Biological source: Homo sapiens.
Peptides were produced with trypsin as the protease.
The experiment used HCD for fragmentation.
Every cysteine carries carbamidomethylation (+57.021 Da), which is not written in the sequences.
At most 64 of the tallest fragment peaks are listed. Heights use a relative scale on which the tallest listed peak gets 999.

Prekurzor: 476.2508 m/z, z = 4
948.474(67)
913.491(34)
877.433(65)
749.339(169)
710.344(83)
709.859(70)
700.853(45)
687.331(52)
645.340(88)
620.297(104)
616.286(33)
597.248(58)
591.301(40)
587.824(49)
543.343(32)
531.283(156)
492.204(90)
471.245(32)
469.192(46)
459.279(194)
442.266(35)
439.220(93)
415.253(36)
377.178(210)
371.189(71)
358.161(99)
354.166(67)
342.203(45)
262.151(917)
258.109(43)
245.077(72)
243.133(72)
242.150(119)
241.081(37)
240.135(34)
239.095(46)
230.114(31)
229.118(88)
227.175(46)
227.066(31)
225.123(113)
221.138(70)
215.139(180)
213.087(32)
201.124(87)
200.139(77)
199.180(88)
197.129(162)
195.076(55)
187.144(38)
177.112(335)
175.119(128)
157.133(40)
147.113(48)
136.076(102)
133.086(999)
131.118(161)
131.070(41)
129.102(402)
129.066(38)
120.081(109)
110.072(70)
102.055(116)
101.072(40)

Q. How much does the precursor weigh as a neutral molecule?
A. Taking the proton mass 1.00728 off the m/z and then multiplying by 4 gives 1900.974 Da.

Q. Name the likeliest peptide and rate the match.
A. IQELEDLLAKEKDN[+0.9840]SR (99%)

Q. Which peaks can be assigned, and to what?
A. Q immonium (101.072), E immonium (102.055), y1 (175.119), b2-17 (225.123), b2 (242.150), y2 (262.151), internal DLL (342.203), b3-17 (354.166), internal LED (358.161), b3 (371.189), y3 (377.178), y7^2+ (439.220), internal LAKE (442.266), internal LEDL (471.245), y4 (492.204), y9^2+ (531.283), y10^2+ (587.824), y5 (620.297), y11^2+ (645.340), y12-18^2+ (700.853), y12^2+ (709.859), y6 (749.339), y7 (877.433), y8 (948.474)

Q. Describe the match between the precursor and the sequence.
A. From the calculated m/z, 476.2508, an error of 0.0 ppm follows.

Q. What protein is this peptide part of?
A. Lamin-B1 (LMNB1, P20700), residues 321 to 336.

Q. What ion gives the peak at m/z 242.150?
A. The peak at m/z 242.150 is assigned to b2, which represents the first 2 residues (IQ), charge 1+.

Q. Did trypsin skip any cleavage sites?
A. missed=2; after K10 and K12.